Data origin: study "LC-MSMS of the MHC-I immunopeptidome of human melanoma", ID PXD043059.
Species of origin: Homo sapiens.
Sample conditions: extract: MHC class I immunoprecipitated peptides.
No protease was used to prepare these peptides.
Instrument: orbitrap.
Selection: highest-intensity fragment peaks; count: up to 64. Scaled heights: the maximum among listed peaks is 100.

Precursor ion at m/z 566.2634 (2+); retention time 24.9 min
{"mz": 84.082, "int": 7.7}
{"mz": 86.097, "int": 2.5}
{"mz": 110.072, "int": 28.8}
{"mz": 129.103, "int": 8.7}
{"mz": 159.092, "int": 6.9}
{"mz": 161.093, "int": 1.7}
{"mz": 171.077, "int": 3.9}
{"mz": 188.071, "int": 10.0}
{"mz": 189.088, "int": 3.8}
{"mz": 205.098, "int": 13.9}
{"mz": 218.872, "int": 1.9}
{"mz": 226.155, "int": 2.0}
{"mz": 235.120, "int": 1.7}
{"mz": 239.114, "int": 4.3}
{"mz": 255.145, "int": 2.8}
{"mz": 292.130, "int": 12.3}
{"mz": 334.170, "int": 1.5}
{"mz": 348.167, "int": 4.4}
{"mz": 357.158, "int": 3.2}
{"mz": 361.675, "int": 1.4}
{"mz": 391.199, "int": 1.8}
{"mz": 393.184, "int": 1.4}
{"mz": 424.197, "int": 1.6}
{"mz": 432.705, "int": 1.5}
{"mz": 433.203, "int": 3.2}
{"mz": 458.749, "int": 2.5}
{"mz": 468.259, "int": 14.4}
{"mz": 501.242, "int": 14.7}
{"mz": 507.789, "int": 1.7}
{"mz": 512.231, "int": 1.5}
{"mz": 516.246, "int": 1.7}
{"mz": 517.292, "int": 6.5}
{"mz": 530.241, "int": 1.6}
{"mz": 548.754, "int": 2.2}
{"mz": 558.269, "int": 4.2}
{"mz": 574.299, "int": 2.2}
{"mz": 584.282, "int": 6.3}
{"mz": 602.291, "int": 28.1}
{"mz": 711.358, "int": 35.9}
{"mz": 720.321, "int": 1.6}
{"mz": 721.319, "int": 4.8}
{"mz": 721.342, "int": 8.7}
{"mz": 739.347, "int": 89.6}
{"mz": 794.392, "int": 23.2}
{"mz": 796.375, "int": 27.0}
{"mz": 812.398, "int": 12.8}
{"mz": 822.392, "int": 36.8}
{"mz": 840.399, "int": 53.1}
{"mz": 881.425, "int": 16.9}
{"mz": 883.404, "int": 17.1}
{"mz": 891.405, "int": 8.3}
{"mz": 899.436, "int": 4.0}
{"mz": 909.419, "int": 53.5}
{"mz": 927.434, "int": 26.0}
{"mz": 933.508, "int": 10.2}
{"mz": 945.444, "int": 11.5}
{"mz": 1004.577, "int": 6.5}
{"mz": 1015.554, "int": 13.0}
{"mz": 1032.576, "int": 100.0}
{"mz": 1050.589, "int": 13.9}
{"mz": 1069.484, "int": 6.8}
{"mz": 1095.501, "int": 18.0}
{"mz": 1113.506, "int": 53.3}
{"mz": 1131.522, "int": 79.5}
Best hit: RTNETHTSW
Estimated confidence: 0.99
Lower-ranked matches: none close
Chemical formula: C47H70N16O17
Theoretical neutral mass: 1130.5105 Da
Explained intensity: 54%
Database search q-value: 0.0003
Measured neutral mass: 1130.512 Da
Identified fragments: 205.098 (y_1), 292.130 (y_2), 393.184 (y_3), 530.241 (y_4), 501.242 (b_4), 602.291 (b_5), 739.347 (b_6), 840.399 (b_7), 927.434 (b_8), 512.231 (y_4-H2O), 584.282 (b_5-H2O), 721.342 (b_6-H2O), 822.392 (b_7-H2O), 909.419 (b_8-H2O), 574.299 (a_5), 711.358 (a_6), 899.436 (a_8), 1131.522 (prec), 161.093 (internal TS-CO), 171.077 (internal TS-H2O), 189.088 (internal TS), 239.114 (internal TH), 110.072 (immonium H), 159.092 (immonium W)